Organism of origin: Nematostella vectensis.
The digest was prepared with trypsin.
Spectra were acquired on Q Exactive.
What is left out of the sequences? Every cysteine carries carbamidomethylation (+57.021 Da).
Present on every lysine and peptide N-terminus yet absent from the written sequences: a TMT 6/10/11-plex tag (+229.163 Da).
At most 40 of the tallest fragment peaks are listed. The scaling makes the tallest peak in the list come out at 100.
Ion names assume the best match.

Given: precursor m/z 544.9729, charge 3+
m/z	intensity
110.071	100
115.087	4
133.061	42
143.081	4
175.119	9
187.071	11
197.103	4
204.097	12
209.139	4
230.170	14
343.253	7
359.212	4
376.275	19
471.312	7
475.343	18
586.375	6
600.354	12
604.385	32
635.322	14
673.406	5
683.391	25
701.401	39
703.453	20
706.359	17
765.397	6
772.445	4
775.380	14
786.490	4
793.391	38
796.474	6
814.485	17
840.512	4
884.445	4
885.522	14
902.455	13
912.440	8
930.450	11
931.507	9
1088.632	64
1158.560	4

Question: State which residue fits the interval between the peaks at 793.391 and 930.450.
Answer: Gap 137.059: histidine (H), residue mass 137.059.

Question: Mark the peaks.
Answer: 110.07 = Imm-H, 230.17 = whole tag, 359.21 = b1, 376.28 = y1, 475.34 = y2, 586.38 = y3-H2O, 604.39 = y3, 635.32 = b3, 703.45 = y4, 706.36 = b4, 765.40 = a5, 775.38 = b5-H2O, 793.39 = b5, 840.51 = y5, 902.46 = a6, 912.44 = b6-H2O, 930.45 = b6, 1158.56 = b8

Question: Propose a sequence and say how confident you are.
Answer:
- EFEASHVEVK, confident, 99%

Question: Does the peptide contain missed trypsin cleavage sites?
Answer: No missed sites.